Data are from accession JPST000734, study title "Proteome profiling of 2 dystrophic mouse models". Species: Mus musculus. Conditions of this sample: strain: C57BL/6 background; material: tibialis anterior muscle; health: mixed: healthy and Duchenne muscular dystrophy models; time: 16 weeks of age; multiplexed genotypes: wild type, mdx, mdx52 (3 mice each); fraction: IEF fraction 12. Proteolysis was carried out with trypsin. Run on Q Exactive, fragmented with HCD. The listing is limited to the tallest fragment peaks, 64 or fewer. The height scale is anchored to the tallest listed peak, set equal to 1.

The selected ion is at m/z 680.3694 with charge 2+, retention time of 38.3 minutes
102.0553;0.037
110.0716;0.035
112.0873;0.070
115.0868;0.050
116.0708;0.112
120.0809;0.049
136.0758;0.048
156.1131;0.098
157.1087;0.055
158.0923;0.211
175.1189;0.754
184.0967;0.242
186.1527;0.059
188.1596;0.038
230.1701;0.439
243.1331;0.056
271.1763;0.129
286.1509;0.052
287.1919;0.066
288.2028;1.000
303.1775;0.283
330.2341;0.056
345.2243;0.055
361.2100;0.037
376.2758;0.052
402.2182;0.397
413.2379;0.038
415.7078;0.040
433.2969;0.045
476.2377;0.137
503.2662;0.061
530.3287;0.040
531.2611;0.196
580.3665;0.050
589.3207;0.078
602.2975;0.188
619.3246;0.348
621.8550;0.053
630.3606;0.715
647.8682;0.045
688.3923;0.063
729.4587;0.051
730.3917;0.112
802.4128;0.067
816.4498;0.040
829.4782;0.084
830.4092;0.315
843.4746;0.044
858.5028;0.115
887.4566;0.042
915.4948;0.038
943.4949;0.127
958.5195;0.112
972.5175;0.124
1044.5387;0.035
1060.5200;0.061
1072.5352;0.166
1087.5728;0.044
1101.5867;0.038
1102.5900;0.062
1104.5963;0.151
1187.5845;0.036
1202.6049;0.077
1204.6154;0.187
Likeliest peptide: (+229.16)-GDEAK(+100.02)LEIR
How sure: strong
Other possibilities: none
PTMs: a TMT 6/10/11-plex tag on the N-terminus and succinylation on K5
Chemical formula: C55[13C]4H99N14[15N]O21
Mass error: -0.1 ppm
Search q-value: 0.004
Protein match: Titin (Ttn, A2ASS6)
Fragment assignments: y2 at 288.2028, y1 at 175.1189, whole tag at 230.1701, b2 at 402.2182, b5 at 830.4092, y1-NH3 at 158.0923, b3 at 531.2611, b4 at 602.2975, b7 at 1072.5352, y2-NH3 at 271.1763, b6 at 943.4949, y7 at 958.5195, y6 at 829.4782, imm. R-NH3 at 112.0873, a5 at 802.4128, b1 at 287.1919, a3 at 503.2662, int. LE at 243.1331, y1-H2O at 157.1087, b5++ at 415.7078, y4 at 530.3287, int. AK(+100.02)L at 413.2379, a6 at 915.4948, imm. E at 102.0553, a7 at 1044.5387